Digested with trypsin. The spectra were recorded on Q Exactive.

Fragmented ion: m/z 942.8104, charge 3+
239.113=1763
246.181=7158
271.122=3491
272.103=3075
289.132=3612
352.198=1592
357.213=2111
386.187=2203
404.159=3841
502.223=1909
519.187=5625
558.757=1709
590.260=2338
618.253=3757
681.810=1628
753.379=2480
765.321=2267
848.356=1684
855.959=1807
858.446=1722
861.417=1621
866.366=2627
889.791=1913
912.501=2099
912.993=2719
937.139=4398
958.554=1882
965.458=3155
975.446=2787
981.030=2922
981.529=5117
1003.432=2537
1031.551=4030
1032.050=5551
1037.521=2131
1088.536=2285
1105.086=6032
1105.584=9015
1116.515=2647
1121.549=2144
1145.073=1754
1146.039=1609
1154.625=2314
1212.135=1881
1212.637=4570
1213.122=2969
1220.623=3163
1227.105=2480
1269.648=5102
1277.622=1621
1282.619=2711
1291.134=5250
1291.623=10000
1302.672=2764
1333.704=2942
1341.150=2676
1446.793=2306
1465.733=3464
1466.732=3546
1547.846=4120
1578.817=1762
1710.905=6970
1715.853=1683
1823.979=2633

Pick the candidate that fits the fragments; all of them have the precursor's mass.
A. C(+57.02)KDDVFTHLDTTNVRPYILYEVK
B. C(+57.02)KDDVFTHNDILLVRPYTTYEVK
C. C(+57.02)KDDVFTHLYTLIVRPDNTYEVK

Selected: C, C(+57.02)KDDVFTHLYTLIVRPDNTYEVK. The counts of b and y ions that match are 25 for A, 20 for B and 31 for C.

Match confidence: 99%
Marked peaks: {"internal TH": 239.113, "y2": 246.181, "b2-H2O": 271.122, "b2-NH3": 272.103, "b2": 289.132, "internal THL": 352.198, "y3-H2O": 357.213, "b3": 404.159, "b8++": 502.223, "b4": 519.187, "b9++": 558.757, "a5": 590.260, "b5": 618.253, "b11-H2O++": 681.810, "y6": 753.379, "b6": 765.321, "b7-H2O": 848.356, "y14++": 855.959, "b7": 866.366, "y15++": 912.501, "precursor-NH3+++": 937.139, "y8": 965.458, "y16++": 981.030, "y16++ isotope": 981.529, "b8": 1003.432, "y17++": 1031.551, "y17++ isotope": 1032.050, "b17++": 1037.521, "y18++": 1105.086, "y18++ isotope": 1105.584, "b9": 1116.515, "y9": 1121.549, "b19++": 1145.073, "y19++": 1154.625, "y20++": 1212.135, "y20++ isotope": 1212.637, "y10": 1220.623, "y21++": 1269.648, "b21-NH3++": 1282.619, "b21++": 1291.134, "y11": 1333.704, "y12": 1446.793, "y13": 1547.846, "y14": 1710.905, "y15": 1823.979}